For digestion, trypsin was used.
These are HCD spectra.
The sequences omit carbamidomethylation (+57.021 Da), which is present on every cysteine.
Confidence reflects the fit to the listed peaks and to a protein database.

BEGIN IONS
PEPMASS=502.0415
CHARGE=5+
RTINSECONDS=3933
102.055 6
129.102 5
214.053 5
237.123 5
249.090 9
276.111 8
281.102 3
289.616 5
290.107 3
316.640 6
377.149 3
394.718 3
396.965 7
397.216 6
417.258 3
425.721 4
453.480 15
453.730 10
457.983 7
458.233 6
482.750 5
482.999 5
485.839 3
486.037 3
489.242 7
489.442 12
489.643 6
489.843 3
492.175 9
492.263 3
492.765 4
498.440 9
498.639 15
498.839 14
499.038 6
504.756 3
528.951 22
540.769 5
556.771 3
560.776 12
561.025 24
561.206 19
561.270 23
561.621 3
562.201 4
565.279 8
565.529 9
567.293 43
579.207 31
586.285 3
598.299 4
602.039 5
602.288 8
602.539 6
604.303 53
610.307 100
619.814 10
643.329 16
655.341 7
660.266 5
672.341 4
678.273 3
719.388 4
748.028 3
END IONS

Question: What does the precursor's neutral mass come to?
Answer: The neutral mass is 2505.171 Da, from (m/z − 1.00728) × 5.

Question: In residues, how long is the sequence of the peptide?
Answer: Residue count: 20.

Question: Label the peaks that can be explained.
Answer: {"y3 +NKR": 417.258, "y6^2 +EEI": 394.718, "y8^2 +YE": 540.769, "y10^2 +TK": 655.341, "y11^2 +K": 719.388, "y12^3 +F": 528.951, "y13^3 +D": 567.293, "y14^3 +E": 610.307, "y15^3 +V": 643.329, "y16^3 +S": 672.341, "b2 +TM[Oxidation]": 249.090, "b3 +Q": 377.149, "b4 +D": 492.175, "b5 +S": 579.207, "b6 +V": 678.273, "b6-H2O": 660.266, "precursor-CH4SO^5": 489.242, "precursor-H2O^5": 498.440, "precursor-NH3^5": 498.639, "immonium E": 102.055, "precursor-CH4SO^5+i": 489.442, "precursor-CH4SO^5+2i": 489.643, "precursor-CH4SO^5+3i": 489.843, "precursor-NH3^5+i": 498.839, "precursor-NH3^5+2i": 499.038}

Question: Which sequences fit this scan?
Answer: TM[Oxidation]QDSVEDFKTKYEEEINKR
ID confidence: very high, 99%
Close rivals: n/a